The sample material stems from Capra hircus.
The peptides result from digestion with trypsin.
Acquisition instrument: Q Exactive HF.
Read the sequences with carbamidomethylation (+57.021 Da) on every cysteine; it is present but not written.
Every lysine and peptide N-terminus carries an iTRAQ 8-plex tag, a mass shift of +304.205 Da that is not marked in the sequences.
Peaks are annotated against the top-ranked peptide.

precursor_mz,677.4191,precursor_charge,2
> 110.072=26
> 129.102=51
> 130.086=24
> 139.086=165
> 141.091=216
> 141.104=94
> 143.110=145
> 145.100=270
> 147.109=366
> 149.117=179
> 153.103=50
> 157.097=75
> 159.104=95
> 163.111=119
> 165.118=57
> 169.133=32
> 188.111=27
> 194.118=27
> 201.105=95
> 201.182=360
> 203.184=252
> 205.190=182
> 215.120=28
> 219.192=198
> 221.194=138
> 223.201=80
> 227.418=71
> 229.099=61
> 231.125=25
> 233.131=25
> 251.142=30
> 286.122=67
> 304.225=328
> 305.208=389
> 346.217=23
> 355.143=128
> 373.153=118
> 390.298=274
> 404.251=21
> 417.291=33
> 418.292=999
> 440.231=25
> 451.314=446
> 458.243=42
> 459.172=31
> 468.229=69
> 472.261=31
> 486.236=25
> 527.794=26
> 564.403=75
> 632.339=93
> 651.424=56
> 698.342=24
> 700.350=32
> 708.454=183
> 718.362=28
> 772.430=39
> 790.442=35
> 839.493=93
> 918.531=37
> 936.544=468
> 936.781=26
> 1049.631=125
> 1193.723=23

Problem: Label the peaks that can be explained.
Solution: 451.314: y1 +K, 564.403: y2 +I, 651.424: y3 +S, 708.454: y4 +G, 839.493: y5 +M, 936.544: y6 +P, 418.292: b1 +L, 790.442: b5, 346.217: y4-NH3^2, 918.531: y6-H2O, 772.430: b5-H2O, 390.298: a1, 286.122: internal PMG, 373.153: internal PMGS, 486.236: internal PMGSI

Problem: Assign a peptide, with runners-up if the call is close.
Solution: LPMGSIK [confident, 99%]

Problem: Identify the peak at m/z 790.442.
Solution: The peak at m/z 790.442 comes from b5, that is, the first 5 residues (LPMGS), charge 1+.

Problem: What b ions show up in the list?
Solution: b1 and b5.